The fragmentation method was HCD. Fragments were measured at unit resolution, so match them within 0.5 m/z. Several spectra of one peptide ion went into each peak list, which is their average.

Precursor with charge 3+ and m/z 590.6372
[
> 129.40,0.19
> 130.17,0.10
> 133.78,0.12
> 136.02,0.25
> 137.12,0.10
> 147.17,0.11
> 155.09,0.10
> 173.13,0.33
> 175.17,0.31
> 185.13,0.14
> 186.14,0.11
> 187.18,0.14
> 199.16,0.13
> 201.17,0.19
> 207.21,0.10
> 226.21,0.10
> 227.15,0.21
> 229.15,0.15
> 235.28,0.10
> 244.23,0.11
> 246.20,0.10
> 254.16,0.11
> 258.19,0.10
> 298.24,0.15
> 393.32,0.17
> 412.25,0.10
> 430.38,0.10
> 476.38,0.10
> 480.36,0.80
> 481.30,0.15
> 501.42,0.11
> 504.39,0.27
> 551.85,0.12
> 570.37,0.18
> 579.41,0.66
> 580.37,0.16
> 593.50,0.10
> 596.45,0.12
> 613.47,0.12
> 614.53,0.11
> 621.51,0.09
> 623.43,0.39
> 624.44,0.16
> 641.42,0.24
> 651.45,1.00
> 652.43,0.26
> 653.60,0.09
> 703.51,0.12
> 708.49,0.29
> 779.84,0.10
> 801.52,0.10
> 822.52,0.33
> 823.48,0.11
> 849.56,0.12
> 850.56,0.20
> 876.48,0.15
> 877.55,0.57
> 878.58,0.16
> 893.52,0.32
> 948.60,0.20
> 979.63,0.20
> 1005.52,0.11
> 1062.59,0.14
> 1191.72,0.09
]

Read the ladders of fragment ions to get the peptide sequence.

Precursor: m/z 590.6372; charge: 3+; neutral mass: 1768.890 Da.

y series, C-terminal end first, starting from the mass of water plus a proton (19.018):
y1 175.17: +156.15 = R
y2 246.20: +71.03 = A
y3 393.32: +147.12 = F
y4 480.36: +87.04 = S
y5 579.41: +99.05 = V
y6 708.49: +129.08 = E
y7 822.52: +114.03 = N
y8 893.52: +71.00 = A
Between the last y ion and the whole peptide (MH+): 876.38 = a stretch that the mass alone does not identify

b series (read from the N-terminus; start 1.007, a proton):
b2 258.19: +257.18 = tentatively A + W, or E + K/Q, or R + T, order unknown
b4 504.39: +246.20 = tentatively D + M, or F + V, or M(+15.99) + V, order unknown
b5 651.45: +147.06 = F
b7 877.55: +226.10 = tentatively E + P, or L/I + L/I, order unknown
b8 948.60: +71.05 = A
b9 1062.59: +113.99 = N
b10 1191.72: +129.13 = E

Putting the steps together: [257.18][246.20]F[226.10]ANEVSFAR. This is not a full sequence.

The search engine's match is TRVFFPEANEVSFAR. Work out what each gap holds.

- TR: calculated 257.149, observed 257.18
- VF: calculated 246.137, observed 246.20
- PE: calculated 226.095, observed 226.10
The whole peptide comes to 1768.890 Da, against 1768.890 measured.

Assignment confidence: 99%
Annotation: 175.17 -> y1 +R, 246.20 -> y2 +A, 393.32 -> y3 +F, 480.36 -> y4 +S, 579.41 -> y5 +V, 708.49 -> y6 +E, 822.52 -> y7 +N, 893.52 -> y8 +A, 258.19 -> b2 +TR, 504.39 -> b4 +VF, 651.45 -> b5 +F, 877.55 -> b7 +PE, 948.60 -> b8 +A, 1062.59 -> b9 +N, 1191.72 -> b10 +E, 596.45 -> b10^2, 876.48 -> y8-NH3, 1005.52 -> y9-NH3, 430.38 -> b7-H2O^2, 476.38 -> a4, 623.43 -> a5, 481.30 -> y4 iso1, 580.37 -> y5 iso1, 652.43 -> b5 iso1, 823.48 -> y7 iso1, 878.58 -> b7 iso1